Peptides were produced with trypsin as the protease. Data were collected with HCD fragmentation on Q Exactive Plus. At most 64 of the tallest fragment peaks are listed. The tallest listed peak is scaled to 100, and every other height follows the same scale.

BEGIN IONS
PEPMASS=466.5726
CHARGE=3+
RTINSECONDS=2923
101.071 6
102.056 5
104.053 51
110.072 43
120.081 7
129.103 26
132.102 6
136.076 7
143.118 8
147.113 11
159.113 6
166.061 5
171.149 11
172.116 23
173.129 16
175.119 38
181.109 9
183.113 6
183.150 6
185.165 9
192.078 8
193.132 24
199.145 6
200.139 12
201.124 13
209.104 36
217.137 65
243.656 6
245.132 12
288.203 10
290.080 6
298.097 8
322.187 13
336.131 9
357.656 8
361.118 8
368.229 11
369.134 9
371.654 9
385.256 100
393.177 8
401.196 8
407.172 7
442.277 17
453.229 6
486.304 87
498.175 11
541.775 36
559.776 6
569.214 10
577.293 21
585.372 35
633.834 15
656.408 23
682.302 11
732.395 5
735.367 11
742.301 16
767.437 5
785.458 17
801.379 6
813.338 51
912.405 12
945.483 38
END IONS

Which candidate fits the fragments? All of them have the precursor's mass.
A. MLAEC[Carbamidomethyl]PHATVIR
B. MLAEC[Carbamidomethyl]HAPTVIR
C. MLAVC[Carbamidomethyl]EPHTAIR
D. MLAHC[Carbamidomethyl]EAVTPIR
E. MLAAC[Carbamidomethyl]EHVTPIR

MLAHC[Carbamidomethyl]EAVTPIR (D).

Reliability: 99%
Marked peaks:
385.256	y3
486.304	y4
217.137	a2
104.053	M immonium
813.338	b7
110.072	H immonium
175.119	y1
945.483	y8
541.775	y9(2+)
209.104	internal AH
585.372	y5
193.132	y3(2+)
656.408	y6
577.293	y10(2+)
785.458	y7
742.301	b6
173.129	internal VT-CO
633.834	y11(2+)
322.187	internal LAH
201.124	internal VT
245.132	b2
912.405	b8
368.229	y3-NH3
498.175	internal AHC[Carbamidomethyl]E
288.203	y2
181.109	internal AH-CO
371.654	b6(2+)
369.134	internal AHC[Carbamidomethyl]
298.097	internal HC[Carbamidomethyl]
361.118	internal C[Carbamidomethyl]EA
407.172	b7(2+)
243.656	y4(2+)
453.229	b4
290.080	internal C[Carbamidomethyl]E
183.113	internal VT-H2O
767.437	y7-H2O
102.056	E immonium